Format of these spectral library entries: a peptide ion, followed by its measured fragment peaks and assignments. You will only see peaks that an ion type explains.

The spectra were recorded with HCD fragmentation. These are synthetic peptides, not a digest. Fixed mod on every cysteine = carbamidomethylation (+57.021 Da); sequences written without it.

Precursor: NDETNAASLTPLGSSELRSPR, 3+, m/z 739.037
```
785.9310 = 100 = y15++
750.4124 = 80 = y14++
878.4711 = 62 = y17++
928.9955 = 60 = y18++
821.4492 = 49 = y16++
599.8306 = 27 = y11++
706.8982 = 27 = y13++
650.3542 = 26 = y12++
993.5148 = 21 = y19++
230.0769 = 21 = b2+
359.1190 = 15 = b3+
733.3613 = 15 = precursor-NH3+++
645.2475 = 10 = b6+
920.4815 = 9 = y18-NH3++
628.2195 = 8 = b6-NH3+
460.1656 = 7 = b4+
984.5116 = 6 = y19-H2O++
202.0820 = 5 = a2+
243.1340 = 4 = int(EL)
175.1190 = 4 = y1+
776.9255 = 4 = y15-H2O++
869.9593 = 4 = y17-NH3++
442.1566 = 4 = b4-H2O+
699.2596 = 4 = b7-NH3+
342.0930 = 4 = b3-NH3+
341.1093 = 3 = b3-H2O+
1051.0310 = 3 = y20++
171.1133 = 3 = int(LG)
272.1711 = 3 = y2+
215.1384 = 3 = int(LT)
716.2857 = 3 = b7+
197.1282 = 2 = int(LT-H2O)
1181.6244 = 2 = y11-NH3+
102.0548 = 2 = imm. E
557.1820 = 2 = b5-NH3+
971.4944 = 2 = y9-NH3+
```
Probability correct: 0.99

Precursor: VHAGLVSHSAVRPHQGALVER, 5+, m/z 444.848
```
403.2294 = 100 = y3+
568.9725 = 73 = b17+++
304.1611 = 57 = y2+
545.2935 = 52 = b16+++
516.3138 = 44 = y4+
237.1344 = 43 = b2+
483.6003 = 20 = b14+++
548.6296 = 19 = y15+++
175.1188 = 19 = y1+
478.2769 = 18 = b5+
110.0714 = 17 = imm. H
710.3939 = 17 = y13++
638.3531 = 13 = y18+++
519.6181 = 13 = y14+++
581.6510 = 12 = y16+++
644.3722 = 11 = y6+
606.6666 = 11 = b18+++
308.1715 = 9 = b3+
526.2887 = 9 = b15+++
209.1393 = 8 = a2+
377.7142 = 8 = y7-H2O++
185.1645 = 8 = int(LV-CO)
425.2336 = 8 = y20^5 13C
202.1185 = 7 = y3++
225.0979 = 6 = int(SH)
258.6603 = 6 = y4++
474.2687 = 5 = y13+++ 13C
666.8771 = 5 = y12++
852.9525 = 5 = b17++
425.0337 = 5 = y20^5
213.1596 = 5 = int(LV)
577.3444 = 4 = b6+
286.1502 = 4 = y2-H2O+
365.1928 = 4 = b4+
441.2470 = 4 = precursor-H2O^5
619.3466 = 4 = y17+++
242.1496 = 4 = int(AGL)
724.8967 = 4 = b14++
287.1347 = 3 = y2-NH3+
401.2224 = 3 = b8++
473.9326 = 3 = y13+++
171.1126 = 3 = int(GL)
379.2100 = 3 = int(HAGL)
143.1178 = 3 = int(GL-CO)
480.2573 = 3 = b10++
```
Probability correct: 0.99

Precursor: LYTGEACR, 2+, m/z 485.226
```
693.2976 = 100 = y6+
476.2207 = 96 = precursor-H2O++
249.1593 = 56 = a2+
277.1542 = 36 = b2+
592.2501 = 22 = y5+
136.0756 = 10 = imm. Y
856.3605 = 10 = y7+
347.1525 = 9 = y6++
378.2022 = 8 = b3+
419.6796 = 8 = y7-H2O++
338.1472 = 6 = y6-H2O++
406.1863 = 6 = y3+
428.6832 = 5 = y7++
535.2274 = 3 = y4+
838.3469 = 2 = y7-H2O+
675.2859 = 2 = y6-H2O+
335.1488 = 1 = y2+
265.1178 = 1 = int(YT)
175.1183 = 1 = y1+
```
Probability correct: 0.99

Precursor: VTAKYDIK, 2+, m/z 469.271
```
260.1968 = 100 = y2+
678.3456 = 93 = b6+
460.2690 = 35 = precursor-H2O++
419.7372 = 21 = y7++
737.4191 = 19 = y6+
147.1130 = 12 = y1+
201.1234 = 10 = b2+
129.1024 = 9 = y1-H2O+
791.4299 = 8 = b7+
173.1286 = 8 = a2+
838.4686 = 6 = y7+
369.2137 = 6 = y6++
242.1862 = 5 = y2-H2O+
666.3804 = 4 = y5+
538.2871 = 4 = y4+
660.3347 = 4 = b6-H2O+
478.2288 = 3 = int(AKYD)
254.1495 = 3 = b3-H2O+
200.1386 = 2 = int(AK)
130.0864 = 2 = y1-NH3+
400.2587 = 2 = b4+
563.3157 = 2 = b5+
183.1121 = 2 = b2-H2O+
407.1960 = 1 = int(KYD)
719.4089 = 1 = y6-H2O+
410.7336 = 1 = y7-H2O++
```
Probability correct: 0.99

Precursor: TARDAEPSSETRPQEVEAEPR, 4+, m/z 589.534
```
571.2789 = 100 = y15+++
585.0316 = 85 = precursor-H2O++++
585.2820 = 72 = precursor-NH3++++
644.2983 = 64 = b6+
764.3714 = 45 = y13++
856.4193 = 28 = y15++
807.8881 = 27 = y14++
583.2676 = 21 = int(PQEVE)
720.8577 = 18 = y12++
656.3421 = 18 = y11++
828.3827 = 17 = b8+
601.2955 = 16 = y5+
322.6533 = 14 = b6++
371.1802 = 13 = b7++
414.6957 = 9 = b8++
272.1700 = 9 = y2+
819.3782 = 7 = b15-H2O++
513.7303 = 7 = b10-H2O++
877.9071 = 6 = b16++
522.7311 = 6 = b10++
741.3461 = 5 = b7+
472.2473 = 5 = y4+
651.3090 = 5 = b12++
847.4167 = 5 = y15-H2O++
515.2598 = 5 = b5+
449.2045 = 5 = b9-H2O++
509.9179 = 5 = y13+++
691.3246 = 4 = b13-NH3++
185.0915 = 4 = int(PS)
```
Probability correct: 0.99